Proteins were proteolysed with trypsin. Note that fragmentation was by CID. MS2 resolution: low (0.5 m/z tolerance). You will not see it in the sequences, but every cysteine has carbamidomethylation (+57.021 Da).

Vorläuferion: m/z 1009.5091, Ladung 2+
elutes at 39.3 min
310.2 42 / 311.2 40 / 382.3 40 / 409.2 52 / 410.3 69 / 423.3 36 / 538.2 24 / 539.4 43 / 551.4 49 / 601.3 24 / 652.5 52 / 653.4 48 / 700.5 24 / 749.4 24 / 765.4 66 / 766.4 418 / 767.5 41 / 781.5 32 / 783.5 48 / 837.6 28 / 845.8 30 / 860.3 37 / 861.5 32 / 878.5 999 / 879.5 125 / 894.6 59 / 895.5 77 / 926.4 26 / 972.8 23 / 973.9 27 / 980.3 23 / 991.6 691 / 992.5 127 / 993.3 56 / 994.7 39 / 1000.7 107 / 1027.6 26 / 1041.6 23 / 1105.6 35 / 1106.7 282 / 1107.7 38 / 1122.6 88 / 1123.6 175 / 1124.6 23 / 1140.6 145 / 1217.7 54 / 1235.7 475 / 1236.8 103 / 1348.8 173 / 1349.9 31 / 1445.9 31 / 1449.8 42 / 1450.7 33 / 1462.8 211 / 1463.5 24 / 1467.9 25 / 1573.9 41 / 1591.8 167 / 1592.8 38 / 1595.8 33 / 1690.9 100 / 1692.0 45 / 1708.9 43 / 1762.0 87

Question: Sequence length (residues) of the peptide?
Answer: Peptide length = 17 residues.

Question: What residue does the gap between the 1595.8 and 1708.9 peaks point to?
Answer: The two peaks differ by 113.1; this matches leucine or isoleucine (L/I), residue mass 113.1.

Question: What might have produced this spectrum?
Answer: QQAVENIEDLPTEQIYK, probability 0.99

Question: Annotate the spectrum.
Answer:
b4-H2O 409.2
b4-NH3 410.3
y3 423.3
b5-H2O 538.2
b5-NH3 539.4
y4 551.4
b6-H2O 652.5
b7-H2O 765.4
b7-NH3 766.4
b7-NH3 isotope 767.5
y6 781.5
b7 783.5
y7 878.5
y7 isotope 879.5
b8-H2O 894.6
b8-NH3 895.5
y8 991.6
y8 isotope 992.5
p-H2O 2+ 1000.7
b9 1027.6
y9 1106.7
y9 isotope 1107.7
b10-H2O 1122.6
b10-NH3 1123.6
b10-NH3 isotope 1124.6
b10 1140.6
y10-H2O 1217.7
y10 1235.7
y10 isotope 1236.8
y11 1348.8
y11 isotope 1349.9
y12-NH3 1445.9
b13-H2O 1449.8
y12 1462.8
b13 1467.9
y13-H2O 1573.9
y13 1591.8
y13 isotope 1592.8
b14 1595.8
y14 1690.9
b15 1708.9
y15 1762.0

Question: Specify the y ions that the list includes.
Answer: y3, y4, y6, y7, y8, y9, y10, y11, y12, y13, y14 and y15.